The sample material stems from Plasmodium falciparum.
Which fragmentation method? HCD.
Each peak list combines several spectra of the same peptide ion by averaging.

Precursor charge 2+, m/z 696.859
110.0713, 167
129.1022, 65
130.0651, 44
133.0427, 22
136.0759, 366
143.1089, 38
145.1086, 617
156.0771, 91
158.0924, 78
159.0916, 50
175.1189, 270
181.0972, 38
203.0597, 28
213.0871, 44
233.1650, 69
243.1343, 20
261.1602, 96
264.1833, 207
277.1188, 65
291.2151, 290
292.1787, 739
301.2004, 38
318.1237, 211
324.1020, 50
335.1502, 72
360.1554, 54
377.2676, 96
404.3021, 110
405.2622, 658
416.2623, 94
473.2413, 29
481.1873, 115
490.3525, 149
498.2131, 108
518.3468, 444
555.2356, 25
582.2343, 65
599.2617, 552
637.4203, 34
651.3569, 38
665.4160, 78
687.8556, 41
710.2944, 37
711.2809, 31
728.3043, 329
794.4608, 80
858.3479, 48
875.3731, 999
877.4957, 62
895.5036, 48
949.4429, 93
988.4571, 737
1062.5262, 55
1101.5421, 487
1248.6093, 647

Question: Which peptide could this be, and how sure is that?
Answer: (itraq4)-FIIFETYC(cam)R (99%)

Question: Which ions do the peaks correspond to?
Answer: 133.04: imm. C(cam), 136.08: imm. Y, 145.11: cleaved tag, 158.09: y1-NH3, 175.12: y1, 233.17: IF-CO internal, 261.16: IF internal, 264.18: a1, 277.12: FE internal, 292.18: b1, 318.12: y2-NH3, 324.10: YC(cam) internal, 335.15: y2, 377.27: a2, 405.26: b2, 481.19: y3-NH3, 490.35: a3, 498.21: y3, 518.35: b3, 582.23: y4-NH3, 599.26: y4, 637.42: a4, 665.42: b4, 687.86: precursor-H2O++, 710.29: y5-H2O, 711.28: y5-NH3, 728.30: y5, 794.46: b5, 858.35: y6-NH3, 875.37: y6, 877.50: b6-H2O, 895.50: b6, 988.46: y7, 1101.54: y8

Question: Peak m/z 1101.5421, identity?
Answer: mz=1101.5421; ion=y8; description=the last 8 residues (IIFETYCR), charge 1+

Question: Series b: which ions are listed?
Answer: b1, b2, b3, b4, b5 and b6.

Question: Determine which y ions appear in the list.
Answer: y1, y2, y3, y4, y5, y6, y7 and y8.